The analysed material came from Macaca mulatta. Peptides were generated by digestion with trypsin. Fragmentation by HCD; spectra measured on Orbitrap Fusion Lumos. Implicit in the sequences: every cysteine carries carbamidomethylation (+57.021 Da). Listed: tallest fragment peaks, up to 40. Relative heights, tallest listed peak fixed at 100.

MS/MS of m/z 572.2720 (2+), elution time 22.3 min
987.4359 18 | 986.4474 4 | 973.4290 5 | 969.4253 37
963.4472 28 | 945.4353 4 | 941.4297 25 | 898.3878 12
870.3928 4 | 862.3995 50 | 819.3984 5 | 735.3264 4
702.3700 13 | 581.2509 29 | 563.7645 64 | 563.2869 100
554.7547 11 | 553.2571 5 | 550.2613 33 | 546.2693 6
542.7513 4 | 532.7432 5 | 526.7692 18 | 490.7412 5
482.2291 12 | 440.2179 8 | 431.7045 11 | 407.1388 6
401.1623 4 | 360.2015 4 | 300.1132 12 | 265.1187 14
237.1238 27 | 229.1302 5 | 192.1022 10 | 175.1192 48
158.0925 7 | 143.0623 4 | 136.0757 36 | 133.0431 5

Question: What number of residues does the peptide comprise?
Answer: Peptide length = 9 residues.

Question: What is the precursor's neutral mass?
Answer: 1142.529 Da, i.e. (m/z − 1.00728) × 2.

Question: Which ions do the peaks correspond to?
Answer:
y(1) +R 175.12
y(6)²⁺ 360.20
y(7)²⁺ +C 440.22
y(8)²⁺ +T 490.74
b(2) +YT 265.12
b(4) +CR 581.25
b(6) +PG 735.33
b(7) +Y 898.39
b(8) +A 969.43
y(1)-NH3 158.09
y(2)-NH3 229.13
y(5)-NH3 546.27
y(6)-NH3 702.37
y(7)-NH3 862.40
y(7)-NH3²⁺ 431.70
y(8)-NH3 963.45
y(8)-NH3²⁺ 482.23
b(3)-H2O 407.14
a(2) 237.12
a(4) 553.26
a(7) 870.39
a(8) 941.43
parent-NH3²⁺ 563.76
immonium C(cam) 133.04
immonium Y 136.08

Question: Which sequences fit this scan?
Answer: YTCRPGYAR (secure, 99%)

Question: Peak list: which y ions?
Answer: y1, y6, y7 and y8.

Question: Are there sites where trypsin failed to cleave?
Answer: The peptide contains none.

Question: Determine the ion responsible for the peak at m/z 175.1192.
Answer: m/z 175.1192 = y(1); the last residue (R), charge 1+.

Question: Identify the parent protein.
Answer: C4b-binding protein alpha chain (EGK_01711, G7MEQ0), residues 152 to 160 (not unique: other genes encoding it, 1).